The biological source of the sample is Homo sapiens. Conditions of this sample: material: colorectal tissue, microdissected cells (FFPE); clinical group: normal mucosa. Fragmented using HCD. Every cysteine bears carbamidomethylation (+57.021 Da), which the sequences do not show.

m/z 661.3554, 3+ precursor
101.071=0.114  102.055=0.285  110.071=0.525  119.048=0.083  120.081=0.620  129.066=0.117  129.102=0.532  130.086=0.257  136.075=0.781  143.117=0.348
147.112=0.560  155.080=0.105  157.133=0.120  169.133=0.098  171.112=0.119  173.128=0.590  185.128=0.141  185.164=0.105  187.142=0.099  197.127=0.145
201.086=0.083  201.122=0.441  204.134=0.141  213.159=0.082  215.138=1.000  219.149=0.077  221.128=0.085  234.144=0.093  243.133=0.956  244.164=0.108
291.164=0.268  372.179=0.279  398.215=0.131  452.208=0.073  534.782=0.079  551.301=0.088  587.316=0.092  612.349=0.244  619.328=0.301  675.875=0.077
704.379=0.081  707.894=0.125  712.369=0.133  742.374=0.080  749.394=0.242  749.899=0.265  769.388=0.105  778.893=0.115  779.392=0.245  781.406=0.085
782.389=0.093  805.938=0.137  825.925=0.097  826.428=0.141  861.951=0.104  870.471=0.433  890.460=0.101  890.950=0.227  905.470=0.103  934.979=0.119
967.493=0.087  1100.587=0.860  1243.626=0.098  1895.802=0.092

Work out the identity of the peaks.
immonium Q at 101.071; immonium E at 102.055; immonium H at 110.071; immonium F at 120.081; y(1)-H2O at 129.102; y(1)-NH3 at 130.086; y(1) at 147.112; PG internal at 155.080; VI-CO internal at 185.164; y(2) at 204.134; VI internal at 213.159; a(2) at 215.138; b(2) at 243.133; y(3) at 291.164; b(3) at 372.179; FLH internal at 398.215; y(12)++ at 619.328; y(13)++ at 675.875; y(14)++ at 749.394; y(14)++ iso1 at 749.899; y(15)++ at 805.938; y(16)-NH3++ at 861.951; y(16)++ at 870.471; y(17)++ at 934.979; y(11) at 1100.587

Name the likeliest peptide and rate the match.
LEEIFLHPGESVIQVSGK [0.99]

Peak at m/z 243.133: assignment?
It is b(2) at m/z 243.133: the first 2 residues (LE), charge 1+.

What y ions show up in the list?
y1, y2, y3, y11, y12, y13, y14, y15, y16 and y17.

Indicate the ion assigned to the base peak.
m/z 215.138 represents a(2), namely the first 2 residues (LE), charge 1+, minus CO.